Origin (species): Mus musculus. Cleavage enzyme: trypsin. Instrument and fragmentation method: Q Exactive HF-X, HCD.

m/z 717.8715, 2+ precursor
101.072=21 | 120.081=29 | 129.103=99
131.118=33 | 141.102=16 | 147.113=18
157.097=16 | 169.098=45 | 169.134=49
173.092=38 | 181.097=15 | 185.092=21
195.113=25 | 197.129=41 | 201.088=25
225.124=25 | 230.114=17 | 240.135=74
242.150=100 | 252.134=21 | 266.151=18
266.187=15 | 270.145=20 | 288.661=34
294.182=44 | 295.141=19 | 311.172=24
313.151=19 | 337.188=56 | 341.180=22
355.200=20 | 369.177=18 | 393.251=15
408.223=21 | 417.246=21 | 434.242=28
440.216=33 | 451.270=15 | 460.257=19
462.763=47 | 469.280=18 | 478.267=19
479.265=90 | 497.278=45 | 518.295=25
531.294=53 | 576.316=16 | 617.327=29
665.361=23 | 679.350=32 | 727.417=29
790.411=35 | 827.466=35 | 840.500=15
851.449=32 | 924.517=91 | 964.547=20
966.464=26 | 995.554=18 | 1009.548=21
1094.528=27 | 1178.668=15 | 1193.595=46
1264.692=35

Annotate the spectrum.
101.07 imm(Q) | 120.08 imm(F) | 129.10 y(1)-H2O | 147.11 y(1) | 225.12 b(2)-NH3 | 242.15 b(2) | 451.27 b(4)-H2O | 469.28 b(4) | 518.30 y(5) | 665.36 y(6) | 851.45 y(7) | 966.46 y(8) | 1094.53 y(9) | 1193.60 y(10)

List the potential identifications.
IQVQDWFSNGIK
Assignment confidence: confident, 99%

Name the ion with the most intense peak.
It is b(2) at m/z 242.150: the first 2 residues (IQ), charge 1+.

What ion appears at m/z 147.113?
The peak at m/z 147.113 is the ion y(1), which here means the last residue (K), charge 1+.

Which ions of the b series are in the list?
b2 and b4.